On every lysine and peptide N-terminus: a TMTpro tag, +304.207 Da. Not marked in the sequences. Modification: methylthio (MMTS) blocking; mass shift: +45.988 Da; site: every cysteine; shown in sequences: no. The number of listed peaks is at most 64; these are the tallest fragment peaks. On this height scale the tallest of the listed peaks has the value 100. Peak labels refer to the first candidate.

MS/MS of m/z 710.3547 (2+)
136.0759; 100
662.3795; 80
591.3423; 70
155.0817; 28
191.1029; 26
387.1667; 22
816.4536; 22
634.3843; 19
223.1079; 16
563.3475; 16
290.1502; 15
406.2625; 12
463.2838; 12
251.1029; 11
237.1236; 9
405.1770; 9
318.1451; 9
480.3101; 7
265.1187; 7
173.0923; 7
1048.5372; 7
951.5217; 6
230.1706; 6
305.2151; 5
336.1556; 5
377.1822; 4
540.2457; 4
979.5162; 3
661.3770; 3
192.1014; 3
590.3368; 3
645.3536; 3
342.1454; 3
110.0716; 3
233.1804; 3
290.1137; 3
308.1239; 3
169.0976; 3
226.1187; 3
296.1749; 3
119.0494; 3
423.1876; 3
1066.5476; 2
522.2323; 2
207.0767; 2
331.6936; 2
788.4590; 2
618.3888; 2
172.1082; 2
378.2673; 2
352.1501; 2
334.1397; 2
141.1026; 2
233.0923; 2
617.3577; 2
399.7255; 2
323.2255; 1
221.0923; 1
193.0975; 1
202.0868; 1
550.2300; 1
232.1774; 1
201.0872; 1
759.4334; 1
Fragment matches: y2 +TA 191.1029, b1 +T 406.2625, b2 +G 463.2838, b3 +Q 591.3423, b4 +A 662.3795, b5 +P 759.4334, b6 +G 816.4536, b7 +Y 979.5162, b8 +S 1066.5476, y2-18 173.0923, y3-18 336.1556, y4-18 423.1876, b4-17 645.3536, b8-18 1048.5372, a1 378.2673, a3 563.3475, a4 634.3843, a6 788.4590, a7 951.5217, internal-AP-28 141.1026, internal-PG 155.0817, internal-AP 169.0976, internal-GY-28 193.0975, internal-GY 221.0923, internal-YS-28 223.1079, internal-APG 226.1187, internal-YS-18 233.0923, internal-YT-28 237.1236, internal-YS 251.1029, internal-YT 265.1187, internal-GYS-18 290.1137, internal-GYS 308.1239, internal-PGY 318.1451, internal-SYT-18 334.1397, internal-SYT 352.1501, internal-PGYS 405.1770, Y immonium 136.0759, intact tag 305.2151
Peptide: TGQAPGYSYTA - 99%
PTMs: only the fixed ones
Calculated monoisotopic mass: 1418.7002 Da
Precursor error: -3.8 ppm
Bonds covered: 9 of 10
Protein: Cytochrome c (CYCS, P99999)
Species: Homo sapiens
Order taken from the database: T10-A11

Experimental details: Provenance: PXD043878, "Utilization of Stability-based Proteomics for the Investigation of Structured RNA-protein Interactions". The biological source of the sample is Homo sapiens. Recorded for this sample: strain: LNCaP; material: nuclear lysate. Peptides were produced with trypsin as the protease. Recorded with HCD fragmentation (instrument: Orbitrap Exploris 480).